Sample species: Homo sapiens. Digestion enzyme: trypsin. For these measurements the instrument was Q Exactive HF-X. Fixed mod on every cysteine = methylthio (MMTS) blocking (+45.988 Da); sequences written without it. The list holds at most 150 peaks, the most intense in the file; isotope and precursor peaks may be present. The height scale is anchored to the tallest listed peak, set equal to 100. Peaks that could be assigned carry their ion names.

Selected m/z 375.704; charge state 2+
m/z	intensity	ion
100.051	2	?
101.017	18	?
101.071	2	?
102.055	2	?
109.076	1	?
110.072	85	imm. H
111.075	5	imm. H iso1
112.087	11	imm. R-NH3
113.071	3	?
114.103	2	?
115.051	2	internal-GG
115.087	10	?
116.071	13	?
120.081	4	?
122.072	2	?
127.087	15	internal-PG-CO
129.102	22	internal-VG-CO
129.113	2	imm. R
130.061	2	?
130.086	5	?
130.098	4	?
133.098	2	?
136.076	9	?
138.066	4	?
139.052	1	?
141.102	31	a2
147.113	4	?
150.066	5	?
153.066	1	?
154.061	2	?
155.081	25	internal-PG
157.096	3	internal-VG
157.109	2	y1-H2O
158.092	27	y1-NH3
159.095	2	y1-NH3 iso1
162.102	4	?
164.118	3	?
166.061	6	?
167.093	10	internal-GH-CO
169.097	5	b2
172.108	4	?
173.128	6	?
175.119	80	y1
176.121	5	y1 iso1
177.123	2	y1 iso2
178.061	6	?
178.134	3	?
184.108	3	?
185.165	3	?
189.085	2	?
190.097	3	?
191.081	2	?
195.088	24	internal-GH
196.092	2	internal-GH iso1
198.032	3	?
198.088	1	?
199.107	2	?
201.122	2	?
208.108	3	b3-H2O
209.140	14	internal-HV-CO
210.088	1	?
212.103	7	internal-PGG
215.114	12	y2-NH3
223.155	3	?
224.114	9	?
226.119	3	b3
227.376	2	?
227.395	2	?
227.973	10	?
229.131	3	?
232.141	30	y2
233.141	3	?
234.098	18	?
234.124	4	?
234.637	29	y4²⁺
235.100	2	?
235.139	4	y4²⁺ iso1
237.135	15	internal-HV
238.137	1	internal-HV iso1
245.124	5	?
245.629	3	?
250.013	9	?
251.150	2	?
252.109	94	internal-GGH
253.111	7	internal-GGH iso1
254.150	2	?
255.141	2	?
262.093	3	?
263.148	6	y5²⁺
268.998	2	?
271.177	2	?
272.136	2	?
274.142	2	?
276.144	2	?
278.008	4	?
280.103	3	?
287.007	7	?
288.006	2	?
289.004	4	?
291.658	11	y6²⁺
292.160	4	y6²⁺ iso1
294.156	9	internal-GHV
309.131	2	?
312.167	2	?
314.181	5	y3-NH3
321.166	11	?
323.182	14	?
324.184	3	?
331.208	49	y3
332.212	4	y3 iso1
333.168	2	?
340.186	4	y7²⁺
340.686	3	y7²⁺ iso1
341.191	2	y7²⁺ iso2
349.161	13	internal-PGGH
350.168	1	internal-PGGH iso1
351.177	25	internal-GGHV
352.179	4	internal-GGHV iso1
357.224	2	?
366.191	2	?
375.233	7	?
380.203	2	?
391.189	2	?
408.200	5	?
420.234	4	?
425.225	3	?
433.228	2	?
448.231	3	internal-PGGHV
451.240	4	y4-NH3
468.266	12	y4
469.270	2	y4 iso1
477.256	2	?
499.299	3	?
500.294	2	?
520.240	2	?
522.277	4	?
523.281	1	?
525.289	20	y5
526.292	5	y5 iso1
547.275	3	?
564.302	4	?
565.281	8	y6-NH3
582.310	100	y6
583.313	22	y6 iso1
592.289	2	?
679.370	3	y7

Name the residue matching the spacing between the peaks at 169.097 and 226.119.
The two peaks differ by 57.022; this matches glycine (G), residue mass 57.021.

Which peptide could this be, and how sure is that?
1. APGGHVGR (prob. 99%)